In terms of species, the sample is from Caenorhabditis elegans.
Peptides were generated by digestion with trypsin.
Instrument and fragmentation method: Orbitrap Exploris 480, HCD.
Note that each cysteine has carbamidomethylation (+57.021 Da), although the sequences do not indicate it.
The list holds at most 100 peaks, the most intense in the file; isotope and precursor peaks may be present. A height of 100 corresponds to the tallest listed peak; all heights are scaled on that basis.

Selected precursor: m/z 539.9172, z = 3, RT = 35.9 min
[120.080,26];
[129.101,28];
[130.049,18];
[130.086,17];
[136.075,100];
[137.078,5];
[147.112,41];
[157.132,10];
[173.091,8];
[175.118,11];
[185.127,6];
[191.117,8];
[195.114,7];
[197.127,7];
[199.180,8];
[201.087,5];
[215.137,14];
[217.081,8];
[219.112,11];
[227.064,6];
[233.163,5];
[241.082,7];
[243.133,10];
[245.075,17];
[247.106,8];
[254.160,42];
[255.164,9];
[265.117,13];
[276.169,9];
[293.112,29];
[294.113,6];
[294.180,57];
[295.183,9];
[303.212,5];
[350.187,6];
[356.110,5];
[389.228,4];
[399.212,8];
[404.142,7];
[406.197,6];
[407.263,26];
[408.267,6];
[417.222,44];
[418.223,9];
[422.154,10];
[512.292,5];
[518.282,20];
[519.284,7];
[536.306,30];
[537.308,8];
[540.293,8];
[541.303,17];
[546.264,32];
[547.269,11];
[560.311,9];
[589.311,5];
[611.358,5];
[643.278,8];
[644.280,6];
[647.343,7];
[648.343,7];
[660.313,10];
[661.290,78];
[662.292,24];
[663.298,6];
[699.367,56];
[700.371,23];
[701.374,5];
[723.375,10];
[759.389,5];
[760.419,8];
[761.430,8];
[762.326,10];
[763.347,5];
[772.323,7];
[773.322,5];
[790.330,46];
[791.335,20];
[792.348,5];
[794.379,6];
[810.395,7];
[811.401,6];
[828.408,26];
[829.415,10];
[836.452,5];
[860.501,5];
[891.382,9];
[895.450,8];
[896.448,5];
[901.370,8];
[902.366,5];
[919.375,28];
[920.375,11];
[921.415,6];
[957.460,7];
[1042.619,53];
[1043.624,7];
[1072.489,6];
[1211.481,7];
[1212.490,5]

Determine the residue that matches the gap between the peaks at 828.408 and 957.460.
Spacing 129.052 -> glutamate (E), residue mass 129.043.

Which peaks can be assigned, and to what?
147.112 y1+ +K; 294.180 y2+ +F; 407.263 y3+ +I; 536.306 y4+ +E; 699.367 y5+ +Y; 350.187 y5++; 828.408 y6+ +E; 957.460 y7+ +E; 254.160 b2+ +RP; 417.222 b3+ +Y; 546.264 b4+ +E; 661.290 b5+ +D; 790.330 b6+ +E; 919.375 b7+ +E; 1211.481 b9+ +YE; 129.101 y1-H2O+; 130.086 y1-NH3+; 276.169 y2-H2O+; 810.395 y6-H2O+; 406.197 y6-NH3++; 399.212 b3-H2O+; 643.278 b5-H2O+; 772.323 b6-H2O+; 901.370 b7-H2O+; 389.228 a3+; 891.382 a7+; 215.137 EI-CO internal; 217.081 ED-CO internal; 227.064 ED-H2O internal; 243.133 EI internal; 245.075 ED internal; 265.117 YE-CO internal; 293.112 YE internal; 404.142 EEY-H2O internal; 422.154 EEY internal; 120.080 Imm-F; 136.075 Imm-Y; 137.078 Imm-Y iso1; 255.164 b2+ iso1; 294.113 YE internal iso1; 295.183 y2+ iso1; 408.267 y3+ iso1; 418.223 b3+ iso1; 537.308 y4+ iso1; 547.269 b4+ iso1; 644.280 b5-H2O+ iso1; 662.292 b5+ iso1; 663.298 b5+ iso2; 700.371 y5+ iso1; 701.374 y5+ iso2; 773.322 b6-H2O+ iso1; 791.335 b6+ iso1; 811.401 y6-H2O+ iso1; 829.415 y6+ iso1; 902.366 b7-H2O+ iso1; 920.375 b7+ iso1; 1212.490 b9+ iso1

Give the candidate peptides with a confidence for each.
RPYEDEEYEIFK - almost certain, 99%

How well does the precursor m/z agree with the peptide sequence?
Error in ppm: -3.8 (calculated m/z 539.9192).

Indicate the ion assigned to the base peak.
The peak at m/z 136.075 is Imm-Y: the immonium ion of tyrosine.